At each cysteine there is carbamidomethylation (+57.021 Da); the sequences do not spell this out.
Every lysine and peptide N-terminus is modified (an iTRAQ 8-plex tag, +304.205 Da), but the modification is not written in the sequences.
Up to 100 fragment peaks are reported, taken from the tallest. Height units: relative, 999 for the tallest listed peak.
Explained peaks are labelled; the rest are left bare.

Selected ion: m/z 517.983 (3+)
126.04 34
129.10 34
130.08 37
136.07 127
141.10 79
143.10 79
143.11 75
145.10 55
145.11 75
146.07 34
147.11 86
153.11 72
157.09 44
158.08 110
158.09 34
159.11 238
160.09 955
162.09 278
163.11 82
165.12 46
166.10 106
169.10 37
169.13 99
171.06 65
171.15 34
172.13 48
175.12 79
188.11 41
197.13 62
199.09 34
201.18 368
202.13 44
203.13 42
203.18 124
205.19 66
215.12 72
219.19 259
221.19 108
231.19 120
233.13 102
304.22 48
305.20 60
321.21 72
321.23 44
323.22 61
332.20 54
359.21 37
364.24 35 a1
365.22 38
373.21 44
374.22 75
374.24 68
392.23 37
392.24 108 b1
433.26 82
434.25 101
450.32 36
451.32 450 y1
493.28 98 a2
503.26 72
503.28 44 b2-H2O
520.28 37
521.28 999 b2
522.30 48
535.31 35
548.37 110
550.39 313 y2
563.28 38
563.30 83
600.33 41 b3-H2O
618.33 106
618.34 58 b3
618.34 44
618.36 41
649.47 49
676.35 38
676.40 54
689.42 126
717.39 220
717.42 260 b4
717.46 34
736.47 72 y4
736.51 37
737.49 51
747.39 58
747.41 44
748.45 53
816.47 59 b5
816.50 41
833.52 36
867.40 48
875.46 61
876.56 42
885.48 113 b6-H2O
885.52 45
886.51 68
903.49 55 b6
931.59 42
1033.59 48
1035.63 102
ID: SEPVVSVVK (highly likely)
Formula: C56[13C]14H122N16[15N]2O20
Calculated monoisotopic mass: 1550.9493 Da
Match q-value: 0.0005
Observed mass: 1550.927 Da
Residues the ladder does not order: none

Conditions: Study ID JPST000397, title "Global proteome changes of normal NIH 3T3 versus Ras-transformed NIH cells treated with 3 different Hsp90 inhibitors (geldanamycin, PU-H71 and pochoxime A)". Sample from Mus musculus. Experimental condition: material: cultured fibroblast cells; time: 24 h treatment; medium: DMEM with 10% fetal bovine serum; mixed in run: normal NIH-3T3 and Ras-transformed NIH-3T3 cells treated with vehicle (DMSO), geldanamycin, PU-H71 or pochoxime A. Proteins were subjected to digestion with trypsin. What were the spectra measured on? TripleTOF 5600.